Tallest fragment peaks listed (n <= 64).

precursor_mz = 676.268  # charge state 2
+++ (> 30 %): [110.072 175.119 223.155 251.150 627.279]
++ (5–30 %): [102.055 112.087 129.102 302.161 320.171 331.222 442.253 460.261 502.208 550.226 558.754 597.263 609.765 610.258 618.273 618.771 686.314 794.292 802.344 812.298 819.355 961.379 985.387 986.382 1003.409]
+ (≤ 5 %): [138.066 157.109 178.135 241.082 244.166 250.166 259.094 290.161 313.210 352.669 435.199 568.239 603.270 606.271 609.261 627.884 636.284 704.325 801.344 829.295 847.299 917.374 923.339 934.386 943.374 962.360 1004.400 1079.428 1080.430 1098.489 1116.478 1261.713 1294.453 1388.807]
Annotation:
175.12,y1 +R
331.22,y2 +R
460.26,y3 +E
704.33,y5 +ED
352.67,y5^2
819.36,y6 +D
934.39,y7 +D
251.15,b2 +HL
157.11,y1-18
313.21,y2-18
442.25,y3-18
686.31,y5-18
801.34,y6-18
802.34,y6-17
1003.41,y8-98
502.21,y8-98^2
1116.48,y9-98
558.75,y9-98^2
320.17,b3-98
435.20,b4-98
550.23,b5-98
794.29,b7-98
923.34,b8-98
1079.43,b9-98
223.16,a2
627.28,prec-98^2
102.06,imm(E)
110.07,imm(H)
112.09,imm(R-17)
1004.40,y8-98 M+1
1080.43,b9-98 M+1
Best hit: HLS(+79.97)DDEDERR
Chance of being right: 0.99
Mods: phosphorylation on S3
Explained intensity: 71%
Order taken from the database: H1-L2, E6-D7

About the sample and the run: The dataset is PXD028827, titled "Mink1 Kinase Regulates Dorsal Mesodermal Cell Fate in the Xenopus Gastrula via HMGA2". organism=Xenopus tropicalis. Recorded for this sample: material: whole embryo lysate, soluble fraction; genotype: mink1 crispant; treatment: Cas9 with mink1 sgRNA injection; time: stage 12. The instrument in this experiment was LTQ Orbitrap Elite.